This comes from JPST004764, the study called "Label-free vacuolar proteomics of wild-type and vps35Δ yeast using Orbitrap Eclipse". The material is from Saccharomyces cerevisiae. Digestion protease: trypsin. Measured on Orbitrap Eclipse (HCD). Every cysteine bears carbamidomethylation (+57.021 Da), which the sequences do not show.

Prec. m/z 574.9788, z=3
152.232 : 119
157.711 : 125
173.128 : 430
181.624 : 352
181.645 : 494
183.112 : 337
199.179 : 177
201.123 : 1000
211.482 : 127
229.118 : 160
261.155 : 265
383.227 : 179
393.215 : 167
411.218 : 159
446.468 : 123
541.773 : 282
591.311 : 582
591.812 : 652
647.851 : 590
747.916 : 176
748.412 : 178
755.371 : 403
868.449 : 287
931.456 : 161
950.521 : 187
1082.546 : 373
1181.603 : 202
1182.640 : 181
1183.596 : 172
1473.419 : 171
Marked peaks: 261.155 (y2), 755.371 (y6), 868.449 (y7), 1082.546 (y9), 541.773 (y9++), 1181.603 (y10), 591.311 (y10++), 647.851 (y11++), 747.916 (y13++), 229.118 (b2), 411.218 (b4-H2O), 201.123 (a2), 591.812 (y10++ isotope), 748.412 (y13++ isotope)
Best candidate: EVSLIVDVLHDLENK 99%
Modifications: none; Theoretical neutral mass: 1721.9200 Da; Matched intensity: 60%; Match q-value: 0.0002; Taxon: Saccharomyces cerevisiae; Neutral mass: 1721.915 Da; Cleavage: one end was not made by the enzyme; Residues the ladder does not order: E1-V2, S3-L4, D7-V8, H10-E13, N14-K15